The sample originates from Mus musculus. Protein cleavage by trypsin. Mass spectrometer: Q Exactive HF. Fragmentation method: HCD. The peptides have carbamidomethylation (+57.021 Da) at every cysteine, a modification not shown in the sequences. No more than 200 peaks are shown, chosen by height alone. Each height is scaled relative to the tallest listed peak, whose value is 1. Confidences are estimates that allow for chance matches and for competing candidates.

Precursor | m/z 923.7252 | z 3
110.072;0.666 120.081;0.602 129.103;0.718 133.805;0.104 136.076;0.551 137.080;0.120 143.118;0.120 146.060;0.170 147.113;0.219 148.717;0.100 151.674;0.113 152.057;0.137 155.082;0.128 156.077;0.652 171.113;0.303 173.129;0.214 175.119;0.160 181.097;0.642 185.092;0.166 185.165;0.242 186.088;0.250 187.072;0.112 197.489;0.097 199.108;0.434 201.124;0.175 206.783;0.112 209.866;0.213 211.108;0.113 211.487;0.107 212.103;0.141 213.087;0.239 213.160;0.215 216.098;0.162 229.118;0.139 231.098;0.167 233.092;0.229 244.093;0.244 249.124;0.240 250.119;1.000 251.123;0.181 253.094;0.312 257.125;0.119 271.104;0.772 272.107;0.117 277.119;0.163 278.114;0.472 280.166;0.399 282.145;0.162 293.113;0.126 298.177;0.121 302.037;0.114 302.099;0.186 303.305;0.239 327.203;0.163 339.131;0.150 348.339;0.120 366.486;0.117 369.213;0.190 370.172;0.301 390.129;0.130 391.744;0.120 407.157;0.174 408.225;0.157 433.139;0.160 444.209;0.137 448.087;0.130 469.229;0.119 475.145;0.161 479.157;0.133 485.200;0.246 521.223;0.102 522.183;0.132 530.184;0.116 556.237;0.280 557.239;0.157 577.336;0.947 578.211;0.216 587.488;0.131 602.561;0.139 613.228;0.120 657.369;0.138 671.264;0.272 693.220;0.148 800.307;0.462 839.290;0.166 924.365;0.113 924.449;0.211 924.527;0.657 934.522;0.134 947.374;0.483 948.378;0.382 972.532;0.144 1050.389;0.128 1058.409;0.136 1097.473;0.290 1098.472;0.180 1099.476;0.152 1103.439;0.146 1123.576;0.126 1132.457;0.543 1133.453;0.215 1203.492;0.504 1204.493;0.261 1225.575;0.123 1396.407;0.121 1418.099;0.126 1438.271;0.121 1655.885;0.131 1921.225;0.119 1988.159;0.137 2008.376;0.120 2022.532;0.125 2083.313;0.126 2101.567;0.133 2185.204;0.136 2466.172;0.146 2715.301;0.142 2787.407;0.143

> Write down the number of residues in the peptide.
25 residues in total.

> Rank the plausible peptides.
- NYEDGMEVETTPTVAGQFEDADVDH - very strong, 99%

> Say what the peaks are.
a2 250.119; y2 271.104; immonium H 110.072; y1 156.077; immonium F 120.081; immonium Y 136.076; y10 1132.457; y11 1203.492; y8 947.374; b2 278.114; y7 800.307; PTV-H2O internal 280.166; y8 isotope 948.378; y2-H2O 253.094; y3 370.172; y5 556.237; y6 671.264; y11 isotope 1204.493; y4 485.200; y10 isotope 1133.453; PTVA internal 369.213; EDG internal 302.099; a2 isotope 251.123; b3 407.157; b7 839.290; EDGM internal 433.139; y5 isotope 557.239; b6-NH3 693.220; y9-NH3 1058.409; b4 522.183; b3-NH3 390.129; PTV internal 298.177; immonium Y isotope 137.080; AGQ internal 257.125; y2 isotope 272.107

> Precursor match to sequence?
The deviation from the calculated m/z of 923.7205 is +5.1 ppm.

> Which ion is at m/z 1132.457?
The ion at m/z 1132.457 is y10, corresponding to the last 10 residues (GQFEDADVDH), charge 1+.